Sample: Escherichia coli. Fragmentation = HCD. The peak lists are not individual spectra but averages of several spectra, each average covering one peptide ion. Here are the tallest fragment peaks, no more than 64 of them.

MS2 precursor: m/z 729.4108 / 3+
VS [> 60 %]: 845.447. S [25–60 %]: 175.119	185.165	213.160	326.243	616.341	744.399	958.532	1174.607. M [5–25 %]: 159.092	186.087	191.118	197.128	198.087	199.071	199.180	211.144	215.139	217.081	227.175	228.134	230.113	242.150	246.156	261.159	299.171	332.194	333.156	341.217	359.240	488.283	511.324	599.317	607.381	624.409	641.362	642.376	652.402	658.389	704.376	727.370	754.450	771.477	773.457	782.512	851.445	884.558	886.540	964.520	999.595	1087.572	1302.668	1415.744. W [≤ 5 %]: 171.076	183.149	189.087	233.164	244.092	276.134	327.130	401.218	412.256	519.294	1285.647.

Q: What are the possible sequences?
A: VLLLNAFLQSEITQQELAR [confident, 99%]

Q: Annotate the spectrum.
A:
y7 845.45
b2 213.16
y8 958.53
a2 185.17
y5 616.34
y6 744.40
y10 1174.61
b3 326.24
y1 175.12
y2 246.16
y4 488.28
b7 771.48
y3 359.24
int NAF 333.16
y9 1087.57
b7-NH3 754.45
b6 624.41
y11 1302.67
int SE 217.08
y6-NH3 727.37
int LQ 242.15
int TQ 230.11
int IT 215.14
int LL 227.18
int LNA 299.17
int LL-CO 199.18
int LN 228.13
y5-NH3 599.32
int SE-H2O 199.07
b8 884.56
int AFL 332.19
int FL 261.16
int LLN 341.22
int IT-H2O 197.13
b6-NH3 607.38
y12 1415.74
int NA 186.09
int LLNA 412.26
int FL-CO 233.16
y11-NH3 1285.65
int SE-CO 189.09

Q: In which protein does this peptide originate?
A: Antitoxin HicB (hicB, P67697), residues 80 to 98.

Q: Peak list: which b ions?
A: b2, b3, b6, b7 and b8.

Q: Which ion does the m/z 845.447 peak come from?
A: The ion y7 gives the peak at m/z 845.447; it corresponds to the last 7 residues (TQQELAR), charge 1+.